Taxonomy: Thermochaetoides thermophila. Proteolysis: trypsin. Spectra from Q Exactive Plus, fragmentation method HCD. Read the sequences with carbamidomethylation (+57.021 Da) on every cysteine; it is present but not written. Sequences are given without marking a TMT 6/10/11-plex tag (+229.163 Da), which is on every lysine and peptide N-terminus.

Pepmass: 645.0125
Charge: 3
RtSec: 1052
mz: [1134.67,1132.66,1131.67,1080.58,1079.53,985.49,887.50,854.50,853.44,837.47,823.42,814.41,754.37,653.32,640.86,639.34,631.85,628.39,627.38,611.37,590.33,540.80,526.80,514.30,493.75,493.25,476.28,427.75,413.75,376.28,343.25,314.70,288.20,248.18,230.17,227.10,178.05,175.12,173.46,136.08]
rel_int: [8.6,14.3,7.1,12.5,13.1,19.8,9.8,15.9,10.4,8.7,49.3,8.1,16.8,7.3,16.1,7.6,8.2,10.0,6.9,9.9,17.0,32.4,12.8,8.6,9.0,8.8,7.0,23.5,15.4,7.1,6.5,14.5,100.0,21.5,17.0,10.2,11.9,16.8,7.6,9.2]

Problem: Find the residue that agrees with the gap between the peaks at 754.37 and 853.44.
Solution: A residue mass of 99.07, that of valine (V), matches the observed gap of 99.07.

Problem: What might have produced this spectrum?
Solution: RIEPEPEVTYSN(deam)LR (99%)

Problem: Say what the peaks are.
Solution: {"136.08": "imm Y", "175.12": "y1", "227.10": "int. EP", "230.17": "tag ion", "288.20": "y2", "314.70": "b3(2+)", "427.75": "b5(2+)", "476.28": "b6(2+)", "540.80": "b7(2+)", "590.33": "b8(2+)", "611.37": "b3-NH3", "628.39": "b3", "631.85": "b9-H2O(2+)", "640.86": "b9(2+)", "653.32": "y5", "754.37": "y6", "814.41": "b12-H2O(2+)", "823.42": "b12(2+)", "837.47": "b5-NH3", "853.44": "y7", "1079.53": "y9", "1080.58": "b7"}

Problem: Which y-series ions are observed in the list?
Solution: y1, y2, y5, y6, y7 and y9.

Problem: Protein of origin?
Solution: Glucanase (CTHT_0045780, G0S9G3, Chaetomium thermophilum), residues 392 to 405.

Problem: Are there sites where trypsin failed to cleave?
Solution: 1, namely after R1.